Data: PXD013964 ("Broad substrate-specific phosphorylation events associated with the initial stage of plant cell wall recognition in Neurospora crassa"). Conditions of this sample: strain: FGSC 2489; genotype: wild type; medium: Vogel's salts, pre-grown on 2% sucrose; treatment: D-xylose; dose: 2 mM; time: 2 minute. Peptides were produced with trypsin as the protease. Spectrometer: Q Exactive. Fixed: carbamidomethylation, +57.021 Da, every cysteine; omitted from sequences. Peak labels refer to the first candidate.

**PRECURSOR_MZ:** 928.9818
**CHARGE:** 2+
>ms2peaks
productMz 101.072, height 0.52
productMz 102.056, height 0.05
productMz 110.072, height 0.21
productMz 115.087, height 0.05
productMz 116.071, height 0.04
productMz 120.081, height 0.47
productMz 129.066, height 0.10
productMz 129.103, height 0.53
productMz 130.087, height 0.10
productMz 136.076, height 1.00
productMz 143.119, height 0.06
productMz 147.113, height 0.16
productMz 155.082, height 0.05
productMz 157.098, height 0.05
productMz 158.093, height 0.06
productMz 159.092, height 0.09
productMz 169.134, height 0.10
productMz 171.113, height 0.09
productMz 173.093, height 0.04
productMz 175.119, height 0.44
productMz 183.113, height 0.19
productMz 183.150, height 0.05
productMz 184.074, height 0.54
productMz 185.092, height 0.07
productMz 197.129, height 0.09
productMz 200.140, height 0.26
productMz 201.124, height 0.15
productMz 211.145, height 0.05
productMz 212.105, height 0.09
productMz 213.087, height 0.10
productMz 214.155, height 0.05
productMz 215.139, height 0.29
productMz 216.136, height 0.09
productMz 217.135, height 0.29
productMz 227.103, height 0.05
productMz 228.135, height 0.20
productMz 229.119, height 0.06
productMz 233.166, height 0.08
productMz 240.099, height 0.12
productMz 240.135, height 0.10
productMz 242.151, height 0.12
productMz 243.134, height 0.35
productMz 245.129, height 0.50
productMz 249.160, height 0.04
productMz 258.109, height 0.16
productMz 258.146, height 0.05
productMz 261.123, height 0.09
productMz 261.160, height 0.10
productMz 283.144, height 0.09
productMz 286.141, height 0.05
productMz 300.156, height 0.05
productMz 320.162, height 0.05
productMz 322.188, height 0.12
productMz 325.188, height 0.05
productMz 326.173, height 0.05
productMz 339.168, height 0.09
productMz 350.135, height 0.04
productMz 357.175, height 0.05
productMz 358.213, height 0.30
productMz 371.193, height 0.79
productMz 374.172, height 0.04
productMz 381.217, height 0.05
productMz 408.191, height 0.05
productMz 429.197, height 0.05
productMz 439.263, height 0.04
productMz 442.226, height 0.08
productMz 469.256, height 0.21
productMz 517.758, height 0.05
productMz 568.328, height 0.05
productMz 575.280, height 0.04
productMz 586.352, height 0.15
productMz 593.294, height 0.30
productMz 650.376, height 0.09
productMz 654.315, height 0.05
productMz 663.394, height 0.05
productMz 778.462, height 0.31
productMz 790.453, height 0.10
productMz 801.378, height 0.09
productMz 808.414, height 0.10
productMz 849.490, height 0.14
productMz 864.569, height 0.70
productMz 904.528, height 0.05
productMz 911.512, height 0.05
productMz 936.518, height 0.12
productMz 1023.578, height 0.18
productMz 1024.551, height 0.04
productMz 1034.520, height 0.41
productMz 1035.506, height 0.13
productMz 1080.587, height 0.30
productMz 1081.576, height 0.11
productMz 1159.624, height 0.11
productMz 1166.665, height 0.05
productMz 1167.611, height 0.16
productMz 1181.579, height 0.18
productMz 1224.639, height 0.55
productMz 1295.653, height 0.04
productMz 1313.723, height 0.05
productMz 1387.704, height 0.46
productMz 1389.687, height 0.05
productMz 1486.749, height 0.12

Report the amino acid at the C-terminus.
R, arginine.

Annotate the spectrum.
101.072: imm Q, 102.056: imm E, 120.081: imm F, 136.076: imm Y, 158.093: y1-NH3, 175.119: y1, 215.139: a2, 243.134: b2, 320.162: internal-VYG, 322.188: y2, 339.168: internal-EQV-H2O, 357.175: internal-EQV, 371.193: b3, 469.256: y3, 568.328: y4, 778.462: y6, 1080.587: y10, 1167.611: y11, 1224.639: y12, 1387.704: y13

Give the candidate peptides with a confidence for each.
LEQVYGSGSSAPLVFFR
Probability correct: 0.99

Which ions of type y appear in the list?
y1, y2, y3, y4, y6, y10, y11, y12 and y13.

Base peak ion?
The ion observed at m/z 136.076 is imm Y. It represents the immonium ion of tyrosine.

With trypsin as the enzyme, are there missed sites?
No missed sites.